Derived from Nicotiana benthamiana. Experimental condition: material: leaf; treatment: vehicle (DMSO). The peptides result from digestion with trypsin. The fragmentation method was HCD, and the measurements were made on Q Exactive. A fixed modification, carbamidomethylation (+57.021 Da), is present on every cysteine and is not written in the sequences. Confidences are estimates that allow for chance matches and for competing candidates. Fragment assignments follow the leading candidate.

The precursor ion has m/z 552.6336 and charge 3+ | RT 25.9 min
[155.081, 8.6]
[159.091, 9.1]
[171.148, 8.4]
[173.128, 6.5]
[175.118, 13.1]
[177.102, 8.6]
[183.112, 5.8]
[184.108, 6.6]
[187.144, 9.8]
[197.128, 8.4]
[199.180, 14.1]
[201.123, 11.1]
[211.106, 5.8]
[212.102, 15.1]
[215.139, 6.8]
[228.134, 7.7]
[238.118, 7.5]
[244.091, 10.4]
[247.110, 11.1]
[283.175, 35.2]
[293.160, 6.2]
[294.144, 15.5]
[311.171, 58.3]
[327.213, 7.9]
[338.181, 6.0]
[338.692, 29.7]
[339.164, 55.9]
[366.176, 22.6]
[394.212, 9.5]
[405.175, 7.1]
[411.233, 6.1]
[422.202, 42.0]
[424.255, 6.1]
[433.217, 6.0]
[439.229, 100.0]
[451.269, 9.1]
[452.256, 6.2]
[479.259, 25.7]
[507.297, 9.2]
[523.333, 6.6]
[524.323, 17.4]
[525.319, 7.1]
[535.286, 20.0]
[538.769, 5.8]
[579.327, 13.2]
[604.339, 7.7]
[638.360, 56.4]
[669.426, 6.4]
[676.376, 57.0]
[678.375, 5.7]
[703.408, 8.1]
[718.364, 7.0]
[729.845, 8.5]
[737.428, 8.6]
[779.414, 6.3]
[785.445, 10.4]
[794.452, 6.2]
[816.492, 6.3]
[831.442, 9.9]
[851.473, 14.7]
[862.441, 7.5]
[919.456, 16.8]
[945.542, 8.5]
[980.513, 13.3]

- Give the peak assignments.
  311.171 [b6-NH3++], 676.376 [y6+], 638.360 [b6+], 338.692 [y6++], 919.456 [y9+], 851.473 [b9+], 980.513 [b10+], 579.327 [y5+], 175.118 [y1+], 244.091 [int GGE], 394.212 [y7-H2O++], 737.428 [b7+], 327.213 [b3+], 862.441 [y8+], 523.333 [b5+], 794.452 [b8+]

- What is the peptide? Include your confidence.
  1) RGLPVDVGGEPGYAIR, probability 0.99

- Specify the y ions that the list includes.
  y1, y5, y6, y8 and y9.

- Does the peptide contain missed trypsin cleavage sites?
  Yes, 1: after R1.

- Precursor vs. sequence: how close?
  The calculated m/z comes out at 552.6336, for an error of -0.1 ppm.